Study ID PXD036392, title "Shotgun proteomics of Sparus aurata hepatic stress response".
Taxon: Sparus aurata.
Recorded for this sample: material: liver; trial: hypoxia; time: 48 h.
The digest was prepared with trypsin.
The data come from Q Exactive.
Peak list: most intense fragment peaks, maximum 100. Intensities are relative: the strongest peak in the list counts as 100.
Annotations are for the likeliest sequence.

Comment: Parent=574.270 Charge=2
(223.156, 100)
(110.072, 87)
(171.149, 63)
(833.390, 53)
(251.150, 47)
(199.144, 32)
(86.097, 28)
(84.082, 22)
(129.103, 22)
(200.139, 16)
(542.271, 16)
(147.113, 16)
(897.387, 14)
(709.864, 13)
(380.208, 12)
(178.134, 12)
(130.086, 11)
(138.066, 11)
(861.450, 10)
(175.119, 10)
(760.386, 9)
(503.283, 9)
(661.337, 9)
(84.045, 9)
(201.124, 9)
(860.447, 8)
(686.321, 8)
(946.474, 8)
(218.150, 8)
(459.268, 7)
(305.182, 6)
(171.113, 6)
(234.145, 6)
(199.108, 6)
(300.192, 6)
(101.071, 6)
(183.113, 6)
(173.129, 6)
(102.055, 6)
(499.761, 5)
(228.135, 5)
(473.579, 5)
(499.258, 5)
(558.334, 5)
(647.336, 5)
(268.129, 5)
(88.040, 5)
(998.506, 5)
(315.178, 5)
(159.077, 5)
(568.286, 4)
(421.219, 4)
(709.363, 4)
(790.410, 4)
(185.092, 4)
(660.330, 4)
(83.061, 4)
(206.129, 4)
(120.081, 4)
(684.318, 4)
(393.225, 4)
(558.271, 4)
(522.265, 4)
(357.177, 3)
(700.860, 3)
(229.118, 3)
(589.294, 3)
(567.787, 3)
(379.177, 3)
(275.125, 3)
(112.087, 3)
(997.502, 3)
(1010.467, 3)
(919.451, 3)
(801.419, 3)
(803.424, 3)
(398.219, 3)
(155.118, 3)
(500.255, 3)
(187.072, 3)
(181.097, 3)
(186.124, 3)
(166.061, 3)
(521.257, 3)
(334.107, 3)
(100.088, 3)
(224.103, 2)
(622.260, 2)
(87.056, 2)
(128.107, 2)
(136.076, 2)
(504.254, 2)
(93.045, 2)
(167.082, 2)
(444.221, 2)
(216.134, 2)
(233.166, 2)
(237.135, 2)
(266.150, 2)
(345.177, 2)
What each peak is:
223.156: a2
110.072: immonium H
833.390: y7-CH4SO
251.150: b2
86.097: immonium L/I
542.271: precursor-CH4SO 2+
897.387: y7
380.208: b3-H2O
175.119: y1
84.045: immonium E-H2O
686.321: y6-CH4SO
946.474: y8-CH4SO
101.071: immonium Q
102.055: immonium E
315.178: y3-CH4SO
120.081: immonium F
379.177: y3
112.087: immonium R-NH3
1010.467: y8
398.219: b3
334.107: EGM[+15.9949] internal
622.260: y5
87.056: immonium N
444.221: y4-CH4SO
Call: HIFQNEGM[+15.9949]R - 99%
Modifications: oxidation on M8; Bonds covered: 6 of 8; Protein: Dicarboxylate carrier UCP2 (UCP1, A0A671VW90); Species: Sparus aurata; Measured neutral mass: 1146.525 Da
Likely co-fragmented peptide: VVTPSVHHGGVGSPTSAK/3 at m/z 572.97, with y1 147.113, b2 199.144, y2 218.150, b3 300.192, y3 305.182, y5 503.283, y7 647.336, y9 803.424, y10 860.447, y11 997.502